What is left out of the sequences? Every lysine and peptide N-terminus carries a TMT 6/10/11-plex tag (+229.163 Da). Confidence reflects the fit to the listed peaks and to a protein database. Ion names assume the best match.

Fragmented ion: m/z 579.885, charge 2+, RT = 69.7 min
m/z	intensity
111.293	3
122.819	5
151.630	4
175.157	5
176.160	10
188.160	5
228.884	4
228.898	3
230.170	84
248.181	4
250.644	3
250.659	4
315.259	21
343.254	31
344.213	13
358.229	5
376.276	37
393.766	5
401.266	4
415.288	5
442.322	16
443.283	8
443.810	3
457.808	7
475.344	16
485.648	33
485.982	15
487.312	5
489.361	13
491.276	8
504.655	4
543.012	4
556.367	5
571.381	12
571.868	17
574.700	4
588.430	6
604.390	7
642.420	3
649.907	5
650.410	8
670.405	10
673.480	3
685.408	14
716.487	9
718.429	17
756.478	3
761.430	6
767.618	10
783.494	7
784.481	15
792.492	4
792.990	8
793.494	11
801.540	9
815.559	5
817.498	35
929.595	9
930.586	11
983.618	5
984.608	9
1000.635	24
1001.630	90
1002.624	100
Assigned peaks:
376.276,y1 +K
489.361,y2 +L
673.480,y4 +AL
801.540,y6 +GA
358.229,b1 +Q
670.405,b5
783.494,b6 +L
230.170,whole tag
Best hit: QGAALLK (85%) or none of these (15%)
Molecular formula: C47[13C]8H97N11[15N]2O13 | Theoretical neutral mass: 1157.7538 Da | Explained intensity: 19% | Backbone bonds with an ion: 4 of 6 | From protein: NH(3)-dependent NAD(+) synthetase (nadE, A0AB74IB39) | Species: Lacticaseibacillus rhamnosus

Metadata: Taxonomy: Lacticaseibacillus rhamnosus. Sample details: strain: BS-Pro-8 (KCTC 15876BP); material: bacterial vesicles (extracellular vesicles and cell-derived vesicles, pooled); method: TMT 6-plex, nano-LC C18, Orbitrap Exploris 480; tmt channels: extracellular vesicles and cell-derived vesicles. For digestion, trypsin was used. The spectra were recorded with HCD fragmentation.